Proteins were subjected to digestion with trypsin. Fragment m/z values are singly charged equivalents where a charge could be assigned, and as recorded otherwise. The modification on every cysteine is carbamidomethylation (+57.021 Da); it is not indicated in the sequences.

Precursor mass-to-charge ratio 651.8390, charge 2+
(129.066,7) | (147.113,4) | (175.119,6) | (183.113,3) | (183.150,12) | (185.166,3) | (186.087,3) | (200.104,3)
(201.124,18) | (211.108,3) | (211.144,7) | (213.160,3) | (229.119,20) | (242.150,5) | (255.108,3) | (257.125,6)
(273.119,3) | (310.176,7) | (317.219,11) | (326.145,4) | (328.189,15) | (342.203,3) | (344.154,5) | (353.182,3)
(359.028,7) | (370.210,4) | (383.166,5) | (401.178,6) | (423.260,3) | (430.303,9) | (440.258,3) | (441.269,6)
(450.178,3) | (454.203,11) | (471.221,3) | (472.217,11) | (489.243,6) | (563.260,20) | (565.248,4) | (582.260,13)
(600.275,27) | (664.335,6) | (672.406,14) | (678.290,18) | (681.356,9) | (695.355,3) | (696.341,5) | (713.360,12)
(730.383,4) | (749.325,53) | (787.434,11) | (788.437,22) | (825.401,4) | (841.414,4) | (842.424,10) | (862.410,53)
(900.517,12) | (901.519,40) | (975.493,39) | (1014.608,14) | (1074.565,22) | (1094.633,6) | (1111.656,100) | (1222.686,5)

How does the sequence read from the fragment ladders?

Charge 2+ and m/z 651.8390 put the neutral mass of the precursor at 1301.663 Da.

y ions read from the C-terminal end; the starting point is water plus a proton (19.018):
y1 175.119: +156.101 = R
y3 450.178: +275.059 = a gap consistent with C(+57.02) + D
y4 563.260: +113.082 = L/I
y5 678.290: +115.030 = D
y6 749.325: +71.035 = A
y7 862.410: +113.085 = L/I
y8 975.493: +113.083 = L/I
y9 1074.565: +99.072 = V
Mass difference, last y ion to MH+: 228.11 = a gap consistent with D + L/I, or E + V, or M + P, or N + N

b ions, from the N-terminus, starting at a proton (1.007):
b2 229.119: +228.112 = a gap consistent with D + L/I, or E + V, or M + P
b3 328.189: +99.070 = V
b4 441.269: +113.080 = L/I

What the steps support is [228.112 Da]VLLADL[275.059 Da]R; they leave the rest open. Mass does not tell L from I, so L stands for either.

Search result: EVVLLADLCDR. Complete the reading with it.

228.112 = EV (calculated 228.111)
275.059 = C[Carbamidomethyl]D (calculated 275.058)
Total: 1301.665 Da calculated, 1301.663 Da from the precursor.

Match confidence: 99%
Peak assignments: 175.119 y1, 201.124 a2, 211.108 b2-H2O, 229.119 b2, 273.119 y2-NH3, 310.176 b3-H2O, 328.189 b3, 423.260 b4-H2O, 441.269 b4, 450.178 y3, 563.260 y4, 678.290 y5, 749.325 y6, 862.410 y7, 975.493 y8, 1074.565 y9